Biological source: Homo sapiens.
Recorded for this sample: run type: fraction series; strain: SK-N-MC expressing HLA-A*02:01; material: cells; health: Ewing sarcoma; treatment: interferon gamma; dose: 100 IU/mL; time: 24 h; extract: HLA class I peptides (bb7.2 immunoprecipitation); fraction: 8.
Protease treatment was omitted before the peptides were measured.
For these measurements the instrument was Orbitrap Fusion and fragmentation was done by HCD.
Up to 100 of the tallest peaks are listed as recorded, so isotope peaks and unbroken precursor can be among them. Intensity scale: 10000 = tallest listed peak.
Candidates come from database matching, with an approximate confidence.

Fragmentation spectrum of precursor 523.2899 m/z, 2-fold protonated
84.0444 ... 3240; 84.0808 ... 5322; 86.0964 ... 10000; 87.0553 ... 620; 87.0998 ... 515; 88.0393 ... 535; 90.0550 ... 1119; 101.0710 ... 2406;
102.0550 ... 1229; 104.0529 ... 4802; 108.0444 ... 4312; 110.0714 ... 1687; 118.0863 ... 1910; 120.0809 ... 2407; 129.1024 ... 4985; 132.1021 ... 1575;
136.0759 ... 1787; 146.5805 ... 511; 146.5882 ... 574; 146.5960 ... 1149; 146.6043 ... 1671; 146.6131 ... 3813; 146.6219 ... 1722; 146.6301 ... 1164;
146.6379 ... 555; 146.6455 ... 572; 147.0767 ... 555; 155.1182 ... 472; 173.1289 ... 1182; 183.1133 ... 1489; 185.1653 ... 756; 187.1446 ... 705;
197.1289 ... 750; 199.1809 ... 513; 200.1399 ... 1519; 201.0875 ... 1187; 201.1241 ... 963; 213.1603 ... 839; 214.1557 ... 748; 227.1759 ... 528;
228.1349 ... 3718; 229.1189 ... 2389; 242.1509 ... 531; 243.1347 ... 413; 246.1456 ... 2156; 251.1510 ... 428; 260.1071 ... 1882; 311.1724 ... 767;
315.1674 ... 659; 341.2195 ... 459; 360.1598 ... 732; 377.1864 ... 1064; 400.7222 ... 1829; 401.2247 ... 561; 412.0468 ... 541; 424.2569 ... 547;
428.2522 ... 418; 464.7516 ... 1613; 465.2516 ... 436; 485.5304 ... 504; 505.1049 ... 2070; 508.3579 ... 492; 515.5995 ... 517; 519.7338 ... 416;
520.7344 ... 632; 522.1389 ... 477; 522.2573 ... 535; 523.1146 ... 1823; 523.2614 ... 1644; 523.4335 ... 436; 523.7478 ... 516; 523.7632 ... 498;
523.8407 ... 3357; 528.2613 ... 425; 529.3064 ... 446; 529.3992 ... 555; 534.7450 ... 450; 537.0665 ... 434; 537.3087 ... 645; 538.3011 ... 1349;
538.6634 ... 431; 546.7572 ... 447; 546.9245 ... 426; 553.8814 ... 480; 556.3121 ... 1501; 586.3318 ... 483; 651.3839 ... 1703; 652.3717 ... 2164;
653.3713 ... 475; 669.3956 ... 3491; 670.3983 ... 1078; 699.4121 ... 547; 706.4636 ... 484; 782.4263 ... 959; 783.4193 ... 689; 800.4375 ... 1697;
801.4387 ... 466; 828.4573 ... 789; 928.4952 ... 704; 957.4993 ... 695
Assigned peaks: 118.09 y1, 246.15 y2, 377.19 y3, 242.15 b2, 556.31 b5, 669.40 b6, 800.44 b7, 928.50 b8, 228.13 y2-H2O, 229.12 y2-NH3, 360.16 y3-NH3, 311.17 b3-H2O, 424.26 b4-H2O, 538.30 b5-H2O, 651.38 b6-H2O, 652.37 b6-NH3, 782.43 b7-H2O, 101.07 a1, 214.16 a2, 315.17 int SIN, 341.22 int INI, 428.25 int LSIN, 84.04 Imm-Q-NH3, 86.10 Imm-L/I, 87.06 Imm-N, 104.05 Imm-M, 87.10 Imm-L/I isotope, 653.37 b6-NH3 isotope, 670.40 b6 isotope, 801.44 b7 isotope
Plausible peptides:
- QLSINIMQV - near certain
Mods: none
Formula: C45H80N12O14S
Theoretical neutral mass: 1044.5638 Da
Bond coverage: 5 of 8
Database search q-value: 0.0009
Taxon: Homo sapiens
Measured neutral mass: 1044.565 Da
Order not fixed by the main ion series: Q1-L2, S3-N5